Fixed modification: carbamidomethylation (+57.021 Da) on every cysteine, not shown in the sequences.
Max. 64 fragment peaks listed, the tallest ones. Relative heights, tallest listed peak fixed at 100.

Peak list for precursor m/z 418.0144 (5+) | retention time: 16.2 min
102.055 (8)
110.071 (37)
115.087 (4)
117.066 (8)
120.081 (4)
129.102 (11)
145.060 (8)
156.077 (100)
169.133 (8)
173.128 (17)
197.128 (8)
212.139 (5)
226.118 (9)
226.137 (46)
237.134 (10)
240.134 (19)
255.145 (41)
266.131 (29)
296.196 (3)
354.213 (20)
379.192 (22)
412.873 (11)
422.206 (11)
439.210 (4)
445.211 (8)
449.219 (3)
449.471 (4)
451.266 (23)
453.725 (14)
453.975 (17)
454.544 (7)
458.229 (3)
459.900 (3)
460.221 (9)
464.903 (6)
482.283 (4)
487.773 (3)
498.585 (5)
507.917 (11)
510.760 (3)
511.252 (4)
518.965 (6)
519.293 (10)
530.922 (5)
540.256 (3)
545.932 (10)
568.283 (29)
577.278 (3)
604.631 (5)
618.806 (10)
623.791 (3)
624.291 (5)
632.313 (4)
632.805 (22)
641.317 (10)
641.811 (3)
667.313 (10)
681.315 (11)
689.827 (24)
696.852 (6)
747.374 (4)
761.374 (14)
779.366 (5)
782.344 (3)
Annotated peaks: [(156.077, "y1"), (255.145, "y2"), (354.213, "y3"), (451.266, "y4"), (226.137, "y4(2+)"), (145.060, "b2"), (696.852, "b13(2+)"), (464.903, "b13(3+)"), (761.374, "b14(2+)"), (507.917, "b14(3+)"), (545.932, "b15(3+)"), (237.134, "y2-18"), (460.221, "y8-18(2+)"), (240.134, "b3-18"), (117.066, "a2"), (169.133, "int. PV-28"), (197.128, "int. PV"), (226.118, "int. PQ"), (296.196, "int. PVV"), (102.055, "Imm-E"), (110.071, "Imm-H")]
Proposed sequence: GSLPQKSHGRTQDENPVVH
ID confidence: probable
Other candidates: -
Precursor mass error: +0.2 ppm; Backbone bonds with an ion: 7 of 18; Species: Homo sapiens; Specificity: one end was not made by the enzyme; Residues the ladder does not order: G1-S2, L3-D13

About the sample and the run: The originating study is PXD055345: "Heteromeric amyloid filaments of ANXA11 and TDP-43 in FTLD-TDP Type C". This sample is of Homo sapiens origin. Conditions of this sample: material: prefrontal cortex, sarkosyl-insoluble filament extract; clinical group: FTLD-TDP type C; extract: sarkosyl-insoluble, chymotrypsin digest; fraction: 1. Cleaved with chymotrypsin. Fragment spectra were generated by HCD and measured on Q Exactive Plus.